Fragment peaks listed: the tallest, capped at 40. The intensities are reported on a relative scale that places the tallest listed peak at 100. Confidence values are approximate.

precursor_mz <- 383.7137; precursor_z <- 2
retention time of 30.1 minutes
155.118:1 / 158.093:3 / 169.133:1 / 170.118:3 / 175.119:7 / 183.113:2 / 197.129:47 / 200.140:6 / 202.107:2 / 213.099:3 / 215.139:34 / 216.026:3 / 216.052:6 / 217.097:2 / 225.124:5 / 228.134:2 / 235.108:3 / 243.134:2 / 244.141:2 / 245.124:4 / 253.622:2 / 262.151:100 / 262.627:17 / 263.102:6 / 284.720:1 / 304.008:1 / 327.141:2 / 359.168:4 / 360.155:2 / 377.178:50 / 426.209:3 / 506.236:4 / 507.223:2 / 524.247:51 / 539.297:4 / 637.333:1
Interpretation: NLLVNHG [good, 90%]
PTMs: none | Precursor error: -0.6 ppm | Bond coverage: 4 of 6 | Stretches of unproven order: N1-L2, H6-G7
Marked peaks: 213.099 is y2, 327.141 is y3, 426.209 is y4, 539.297 is y5, 228.134 is b2, 200.140 is a2

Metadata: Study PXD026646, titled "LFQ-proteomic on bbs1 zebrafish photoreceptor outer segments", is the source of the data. Sample organism: Danio rerio. Conditions of this sample: material: photoreceptor outer segments (retina); genotype: wild type sibling; time: adult, 5 months; extract: sucrose gradient enriched outer segments. The protease used was trypsin. Mass spectrometer: Q Exactive HF. Fragmentation method: HCD.